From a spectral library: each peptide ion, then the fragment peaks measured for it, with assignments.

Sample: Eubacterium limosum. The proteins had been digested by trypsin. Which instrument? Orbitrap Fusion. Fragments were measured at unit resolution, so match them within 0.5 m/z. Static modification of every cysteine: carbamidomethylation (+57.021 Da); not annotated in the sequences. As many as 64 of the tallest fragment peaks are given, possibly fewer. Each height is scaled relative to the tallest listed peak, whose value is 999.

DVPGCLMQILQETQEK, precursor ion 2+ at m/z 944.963
505.3 23 y4
615.5 43
616.3 30
628.0 15
634.2 22 y5
739.9 18
745.5 26
762.4 27 y6
800.2 20
811.2 16
829.2 36
838.1 999 y14++
839.2 57
874.0 27
875.5 30 y7
888.4 20
901.2 20 b8
903.4 51
904.4 26
909.2 29
911.2 24
913.8 22
914.6 137
918.2 61
919.0 58
922.3 17
924.4 19
925.3 28
927.3 47
929.7 21
931.3 22
936.5 21
988.7 25 y8
997.7 18
1014.6 22 b9
1015.4 17
1024.9 17
1034.5 19
1053.5 45
1054.5 48
1076.5 16
1077.6 19
1099.1 16
1102.3 17
1107.8 22
1108.6 34
1110.5 46 b10-NH3
1116.4 29
1127.6 41 b10
1128.4 15 b10 M+1
1177.3 17
1180.6 25
1199.8 22
1200.8 20
1245.9 16
1247.5 16
1255.6 36 b11
1273.6 18
1274.7 19
1293.3 26
1328.5 15
1384.6 26 b12
1485.7 24 b13
1742.8 18 b15
Estimated probability: 0.99

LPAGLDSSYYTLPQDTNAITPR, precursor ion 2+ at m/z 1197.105
454.3 56
557.3 38 y5
772.5 70 y7
886.6 46
887.5 33
969.5 53
987.1 78
1038.6 42
1044.4 41
1056.8 90 y19++
1065.6 43
1067.1 60
1068.4 53
1082.3 33
1095.6 38 y10-NH3
1104.8 40
1112.5 999 y10
1113.5 539 y10 M+1
1114.5 201
1139.3 51
1140.5 29
1145.3 50
1150.6 68 b11-H2O
1151.6 65
1163.3 227
1168.6 108 b11
1169.5 34 b11 M+1
1170.3 43
1172.9 72
1175.4 64
1177.7 34
1178.9 54
1179.9 68
1181.4 39
1188.3 45
1218.3 29
1225.5 154 y11
1226.7 108 y11 M+1
1245.6 62
1246.7 52
1253.6 30 a12
1263.5 183 b12-H2O
1264.6 143 b12-H2O M+1
1281.6 356 b12
1282.5 176 b12 M+1
1283.9 38
1326.7 145 y12
1327.6 101 y12 M+1
1347.2 30
1473.0 31
1489.7 106 y13
1490.7 103 y13 M+1
1491.7 30
1501.8 62
1506.7 34 b14
1621.7 63 b15
1622.8 45 b15 M+1
1652.8 63 y14
1653.8 50 y14 M+1
1739.8 31 y15
1740.8 31 y15 M+1
1826.7 49 y16
1827.8 101
1908.0 32 b18
Estimated probability: 0.99